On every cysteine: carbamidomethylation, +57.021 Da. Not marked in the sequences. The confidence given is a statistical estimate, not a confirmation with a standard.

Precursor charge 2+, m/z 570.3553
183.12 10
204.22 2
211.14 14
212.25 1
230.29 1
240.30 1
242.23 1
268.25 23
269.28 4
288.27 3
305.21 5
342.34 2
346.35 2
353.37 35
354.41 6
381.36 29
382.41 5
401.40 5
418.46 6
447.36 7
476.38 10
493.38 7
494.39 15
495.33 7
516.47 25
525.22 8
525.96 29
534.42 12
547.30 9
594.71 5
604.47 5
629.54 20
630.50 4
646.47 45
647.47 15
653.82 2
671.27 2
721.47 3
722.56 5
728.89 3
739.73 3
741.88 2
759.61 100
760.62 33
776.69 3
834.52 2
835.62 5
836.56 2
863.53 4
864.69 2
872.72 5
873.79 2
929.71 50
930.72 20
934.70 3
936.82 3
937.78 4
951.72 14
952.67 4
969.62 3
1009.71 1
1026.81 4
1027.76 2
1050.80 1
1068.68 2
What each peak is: y2 +GK = 204.22, y3 +T = 305.21, y4 +L = 418.46, y5 +E = 547.30, y6 +V = 646.47, y7 +L = 759.61, y8 +I = 872.72, y9 +G = 929.71, b2 +[+26.0157]-LA = 211.14, b3 +G = 268.25, b4 +I = 381.36, b5 +L = 494.39, b7 +VE = 722.56, b8 +L = 835.62, b9 +T = 936.82, y3-NH3 = 288.27, y4-NH3 = 401.40, y6-NH3 = 629.54, b5-H2O = 476.38, a2 = 183.12, a3 = 240.30, a4 = 353.37, b4 iso1 = 382.41, y6-NH3 iso1 = 630.50, y6 iso1 = 647.47, y7 iso1 = 760.62, b8 iso1 = 836.56, y8 iso1 = 873.79, y9 iso1 = 930.72
Sequences that fit:
1. [+26.0157]-LAGILVELTGK, 80%
Measured neutral mass: 1138.696 Da

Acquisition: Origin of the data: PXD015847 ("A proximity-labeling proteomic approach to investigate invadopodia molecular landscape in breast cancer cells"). The specimen is from Homo sapiens. Sample conditions: strain: MDA-MB-231; material: cells; extract: avidin pulldown of biotinylated proteins. Cleaved with trypsin. What were the spectra measured on? LTQ Orbitrap Velos. Fragment tolerance: 0.5 m/z.